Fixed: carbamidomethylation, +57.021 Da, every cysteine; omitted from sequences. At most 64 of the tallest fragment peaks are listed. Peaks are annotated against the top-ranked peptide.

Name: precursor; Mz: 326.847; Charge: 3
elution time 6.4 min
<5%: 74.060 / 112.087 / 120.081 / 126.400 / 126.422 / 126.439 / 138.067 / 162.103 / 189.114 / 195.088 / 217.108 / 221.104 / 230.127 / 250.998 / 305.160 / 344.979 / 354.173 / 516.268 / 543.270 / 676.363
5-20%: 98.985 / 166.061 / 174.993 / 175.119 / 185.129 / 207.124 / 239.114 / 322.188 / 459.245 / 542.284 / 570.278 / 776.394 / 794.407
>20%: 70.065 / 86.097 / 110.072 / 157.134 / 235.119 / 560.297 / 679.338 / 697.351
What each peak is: {"y1 +R": 175.119, "y2 +F": 322.188, "y3 +H": 459.245, "y3^2": 230.127, "y4 +T": 560.297, "y5 +H": 697.351, "y6 +P": 794.407, "b2 +AL": 185.129, "y2-17": 305.160, "y4-18": 542.284, "y4-17": 543.270, "y5-18": 679.338, "y6-18": 776.394, "a2": 157.134, "internal PH-28": 207.124, "internal HT-18": 221.104, "internal PH": 235.119, "internal HT": 239.114, "P immonium": 70.065, "T immonium": 74.060, "L/I immonium": 86.097, "H immonium": 110.072, "R-17 immonium": 112.087, "F immonium": 120.081}
Best match: ALPHTHFR
Posterior probability: 99%
Calculated mass: 977.5195 Da
Intensity explained: 89%
Protein's organism: Sordaria macrospora
Precursor neutral mass: 977.519 Da

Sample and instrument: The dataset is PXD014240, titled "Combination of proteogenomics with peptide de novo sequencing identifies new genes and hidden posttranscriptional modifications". The specimen is from Sordaria macrospora. Experimental condition: strain: R19027 (wild type); genotype: wild type; genome: PRJNA391581; material: mycelium; time: 7 days; medium: BMM liquid medium; method: trypsin digestion, pH 8. For digestion, trypsin was used.